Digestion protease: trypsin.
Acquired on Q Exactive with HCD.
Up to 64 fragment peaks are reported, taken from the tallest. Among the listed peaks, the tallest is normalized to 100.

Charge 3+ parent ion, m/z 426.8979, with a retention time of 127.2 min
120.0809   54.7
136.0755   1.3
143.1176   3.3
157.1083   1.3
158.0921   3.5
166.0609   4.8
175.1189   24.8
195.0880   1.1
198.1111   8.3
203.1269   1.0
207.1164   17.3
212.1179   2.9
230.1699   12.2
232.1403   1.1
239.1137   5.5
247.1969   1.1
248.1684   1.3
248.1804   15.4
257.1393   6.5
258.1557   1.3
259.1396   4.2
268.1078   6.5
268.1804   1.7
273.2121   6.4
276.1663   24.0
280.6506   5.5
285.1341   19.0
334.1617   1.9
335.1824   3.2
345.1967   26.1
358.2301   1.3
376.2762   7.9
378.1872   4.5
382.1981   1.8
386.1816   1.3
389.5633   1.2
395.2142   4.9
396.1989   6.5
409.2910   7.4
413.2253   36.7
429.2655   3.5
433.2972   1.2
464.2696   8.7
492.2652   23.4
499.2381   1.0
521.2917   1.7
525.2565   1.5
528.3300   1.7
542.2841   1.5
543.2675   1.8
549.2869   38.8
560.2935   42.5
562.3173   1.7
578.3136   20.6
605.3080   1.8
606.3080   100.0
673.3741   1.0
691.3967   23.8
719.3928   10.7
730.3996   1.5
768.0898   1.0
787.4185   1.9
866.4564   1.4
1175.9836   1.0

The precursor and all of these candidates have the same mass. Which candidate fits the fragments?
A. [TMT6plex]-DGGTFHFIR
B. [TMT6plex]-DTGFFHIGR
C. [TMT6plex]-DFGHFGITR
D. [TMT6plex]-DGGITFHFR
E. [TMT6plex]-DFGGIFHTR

Option E, [TMT6plex]-DFGGIFHTR.

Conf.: 99%
Peak annotations:
imm F	120.0809
y1-H2O	157.1083
y1-NH3	158.0921
y1	175.1189
y3-H2O^2	198.1111
y3^2	207.1164
intact tag	230.1699
internal HT	239.1137
internal FH-CO	257.1393
y2-H2O	258.1557
y2-NH3	259.1396
y2	276.1663
y4^2	280.6506
internal FH	285.1341
b1	345.1967
internal FHT	386.1816
y3-H2O	395.2142
y3-NH3	396.1989
y3	413.2253
a2	464.2696
b2	492.2652
a3	521.2917
y4-H2O	542.2841
y4-NH3	543.2675
b3	549.2869
y4	560.2935
a4	578.3136
b4	606.3080
y5	673.3741
a5	691.3967
b5	719.3928
y6	730.3996
y7	787.4185
b6	866.4564